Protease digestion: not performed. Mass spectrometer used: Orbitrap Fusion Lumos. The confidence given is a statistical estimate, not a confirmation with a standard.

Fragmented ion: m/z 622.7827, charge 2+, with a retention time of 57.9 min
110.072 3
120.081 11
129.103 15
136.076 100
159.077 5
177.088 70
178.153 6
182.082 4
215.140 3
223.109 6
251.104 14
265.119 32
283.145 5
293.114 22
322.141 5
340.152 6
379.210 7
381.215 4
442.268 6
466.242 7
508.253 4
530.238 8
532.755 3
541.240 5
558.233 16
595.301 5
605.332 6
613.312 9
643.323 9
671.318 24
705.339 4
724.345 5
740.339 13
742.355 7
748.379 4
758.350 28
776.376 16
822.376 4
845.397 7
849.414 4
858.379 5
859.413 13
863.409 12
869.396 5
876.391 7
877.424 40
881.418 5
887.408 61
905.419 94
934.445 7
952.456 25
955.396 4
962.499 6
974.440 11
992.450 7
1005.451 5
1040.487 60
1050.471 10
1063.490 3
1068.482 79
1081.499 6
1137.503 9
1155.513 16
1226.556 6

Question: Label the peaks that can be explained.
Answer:
136.076: immonium Y
905.419: b8
1068.482: b9
177.088: y2
887.408: b8-H2O
1040.487: a9
877.424: a8
265.119: a2
758.350: b7
952.456: y9
671.318: b6
293.114: b2
558.233: b5
1155.513: b10
251.104: int. YS
740.339: b7-H2O
863.409: y8-H2O
120.081: immonium F
1050.471: b9-H2O
643.323: a6
1137.503: b10-H2O
530.238: a5
379.210: int. AGHL
934.445: y9-H2O
1081.499: y10
223.109: int. YS-CO
340.152: y3
322.141: y3-H2O
159.077: y2-H2O
881.418: y8
110.072: immonium H
1063.490: y10-H2O

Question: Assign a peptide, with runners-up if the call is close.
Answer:
1. YEAGHLSFYSA	near certain

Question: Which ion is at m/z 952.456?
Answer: Peak at m/z 952.456, assigned y9: the last 9 residues (AGHLSFYSA), charge 1+.

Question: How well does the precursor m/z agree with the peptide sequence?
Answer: Since the calculated m/z is 622.7828, the error works out to -0.1 ppm.